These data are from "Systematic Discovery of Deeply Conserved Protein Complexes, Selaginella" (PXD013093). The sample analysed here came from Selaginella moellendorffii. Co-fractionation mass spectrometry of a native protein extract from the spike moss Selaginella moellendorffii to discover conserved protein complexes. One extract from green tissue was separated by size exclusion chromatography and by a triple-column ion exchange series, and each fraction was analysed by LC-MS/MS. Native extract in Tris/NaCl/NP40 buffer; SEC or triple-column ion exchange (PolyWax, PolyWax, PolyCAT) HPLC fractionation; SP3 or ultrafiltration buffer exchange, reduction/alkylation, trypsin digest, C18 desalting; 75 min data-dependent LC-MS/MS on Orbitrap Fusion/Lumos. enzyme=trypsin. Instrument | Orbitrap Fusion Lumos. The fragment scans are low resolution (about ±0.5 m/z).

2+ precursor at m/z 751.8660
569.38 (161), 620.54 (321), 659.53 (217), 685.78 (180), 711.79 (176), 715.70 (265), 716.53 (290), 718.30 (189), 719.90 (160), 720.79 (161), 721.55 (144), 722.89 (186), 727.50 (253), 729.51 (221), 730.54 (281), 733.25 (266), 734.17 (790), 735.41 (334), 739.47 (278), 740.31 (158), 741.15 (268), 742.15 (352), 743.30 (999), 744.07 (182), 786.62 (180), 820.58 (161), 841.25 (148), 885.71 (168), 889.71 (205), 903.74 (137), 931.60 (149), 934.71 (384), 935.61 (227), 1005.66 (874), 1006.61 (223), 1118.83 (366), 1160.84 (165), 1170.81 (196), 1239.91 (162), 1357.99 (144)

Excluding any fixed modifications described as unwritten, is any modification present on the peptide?
Modifications to report: none.

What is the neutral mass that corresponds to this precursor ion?
The calculation (m/z − 1.00728) × 2 returns 1501.717 Da.

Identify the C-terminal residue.
Lysine [K].

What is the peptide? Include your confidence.
GQAQLANDTAEAWK
Match confidence: 0.99

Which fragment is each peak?
p-18^2 (743.30) | y9 (1005.66) | y8 (934.71) | y10 (1118.83) | y8 M+1 (935.61) | y9 M+1 (1006.61) | y12^2 (659.53) | b12 (1170.81) | b6 (569.38) | y7 (820.58)

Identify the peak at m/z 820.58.
The peak at m/z 820.58 is y7: the last 7 residues (DTAEAWK), charge 1+.